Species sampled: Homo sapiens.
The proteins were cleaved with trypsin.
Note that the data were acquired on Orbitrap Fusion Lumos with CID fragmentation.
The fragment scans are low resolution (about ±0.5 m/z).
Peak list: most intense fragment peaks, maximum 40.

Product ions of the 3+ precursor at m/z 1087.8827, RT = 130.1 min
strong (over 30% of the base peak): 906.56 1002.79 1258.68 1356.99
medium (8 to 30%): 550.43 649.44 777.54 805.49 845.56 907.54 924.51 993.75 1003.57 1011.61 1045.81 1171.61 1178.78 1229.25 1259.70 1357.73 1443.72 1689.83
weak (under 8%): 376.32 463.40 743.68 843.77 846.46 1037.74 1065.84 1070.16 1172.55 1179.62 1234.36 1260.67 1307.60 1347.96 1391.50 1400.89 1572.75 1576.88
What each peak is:
mz,ion
376.32,y1 +K[+229.1629]
463.40,y2 +S
550.43,y3 +S
649.44,y4 +V
777.54,y5 +Q
924.51,y6 +F
1011.61,y7 +S
1171.61,y8 +C[+57.0215]
1258.68,y9 +S
743.68,y11++ +NI
1572.75,y12 +S
843.77,y13++ +L
1065.84,y17++
1178.78,y19++ +PE
1229.25,y20++ +T
805.49,b5
906.56,b6 +T
1576.88,b12
1689.83,b13 +L
845.56,b13++
1002.79,b16++ +SNI
1045.81,b17++ +S
1356.99,b22++
993.75,b16-H2O++
1234.36,b20-H2O++
1172.55,y8 isotope
1259.70,y9 isotope
Rank 1: [+229.1629]-FLSVETPENDSQLSNISC[+57.0215]SFQVSSK[+229.1629] (confident)
Modified residues: a TMT 6/10/11-plex tag on the N-terminus, carbamidomethylation on C18 and a TMT 6/10/11-plex tag on K25
Molecular formula: C135[13C]8H227N33[15N]2O49S
Share of listed intensity explained: 80%
Source protein: N-myc-interactor (NMI, Q13287)
Measured neutral mass: 3260.626 Da
Stretches of unproven order: F1-E5, P7-E8, N9-Q12, N15-I16